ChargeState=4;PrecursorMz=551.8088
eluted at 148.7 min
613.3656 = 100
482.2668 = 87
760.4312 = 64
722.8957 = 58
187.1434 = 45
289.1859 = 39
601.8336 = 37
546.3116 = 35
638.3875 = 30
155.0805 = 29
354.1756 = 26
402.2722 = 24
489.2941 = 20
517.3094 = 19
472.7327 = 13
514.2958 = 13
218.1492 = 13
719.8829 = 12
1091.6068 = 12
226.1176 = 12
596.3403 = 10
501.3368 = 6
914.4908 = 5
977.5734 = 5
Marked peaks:
mz,ion
218.1492,y2 +AK
289.1859,y3 +A
402.2722,y4 +I
501.3368,y5 +V
977.5734,y9
489.2941,y9(2+)
1091.6068,y11 +GG
546.3116,y11(2+)
722.8957,y15(2+)
482.2668,y15(3+)
514.2958,b5
613.3656,b6 +V
760.4312,b7 +F
601.8336,y12-17(2+)
596.3403,b6-17
155.0805,internal PG
226.1176,internal PGA
354.1756,internal PGAQ
ID: KLNSAVFPGAQGGPLEHVIAAK (fairly high, 90%)
Mods: none; Chemical formula: C100H162N28O28; Theoretical neutral mass: 2203.2113 Da; Precursor mass error: -2.4 ppm; Backbone bonds with an ion: 9 of 21; Protein's organism: Pseudomonas putida; Measured neutral mass: 2203.206 Da

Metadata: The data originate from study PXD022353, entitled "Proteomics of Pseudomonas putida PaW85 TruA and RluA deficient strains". Source species: Pseudomonas putida KT2440. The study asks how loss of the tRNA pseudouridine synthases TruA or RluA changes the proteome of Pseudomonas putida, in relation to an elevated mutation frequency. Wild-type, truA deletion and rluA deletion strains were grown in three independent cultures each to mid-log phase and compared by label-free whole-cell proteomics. Sample details: strain: PaW85 (KT2440 isogenic); material: whole cells; genotype: truA deletion; medium: M9 glucose + casamino acids; time: mid-log phase. Protein digestion was performed with trypsin. Measurements were performed with LTQ Orbitrap XL as the instrument.